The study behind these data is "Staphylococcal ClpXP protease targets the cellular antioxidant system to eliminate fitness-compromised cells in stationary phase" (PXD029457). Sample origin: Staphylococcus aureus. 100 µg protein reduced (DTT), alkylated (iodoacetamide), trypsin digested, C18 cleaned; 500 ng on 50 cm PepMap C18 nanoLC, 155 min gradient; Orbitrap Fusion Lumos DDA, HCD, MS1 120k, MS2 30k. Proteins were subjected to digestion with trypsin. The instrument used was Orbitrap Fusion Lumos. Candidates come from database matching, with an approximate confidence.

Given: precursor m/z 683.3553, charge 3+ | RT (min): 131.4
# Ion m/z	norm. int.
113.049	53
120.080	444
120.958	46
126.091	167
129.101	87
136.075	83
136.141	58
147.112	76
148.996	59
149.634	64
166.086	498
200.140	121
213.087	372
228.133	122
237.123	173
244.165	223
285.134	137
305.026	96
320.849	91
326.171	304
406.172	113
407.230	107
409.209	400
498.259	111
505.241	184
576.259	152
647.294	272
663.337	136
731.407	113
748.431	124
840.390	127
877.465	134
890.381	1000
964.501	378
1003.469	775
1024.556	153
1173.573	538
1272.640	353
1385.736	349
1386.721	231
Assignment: FHYGAAQDLLGVIPDLTAF
Certainty: secure
Calculated mass: 2047.0415 Da; Mass error: +1.3 ppm; Bonds covered: 10 of 18; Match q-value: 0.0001; From protein: Glutamate-1-semialdehyde 2,1-aminomutase 2 (hemL2, Q99T15); Residues: 248-266; Organism: Staphylococcus aureus
Identified fragments:
F immonium 120.080
Y immonium 136.075
y1 166.086
int. PD 213.087
y2 237.123
b2 285.134
int. IPD 326.171
int. PDLTA 498.259
b5 576.259
b6 647.294
y6 663.337
b8 890.381
b9 1003.469
b11 1173.573
b12 1272.640
b13 1385.736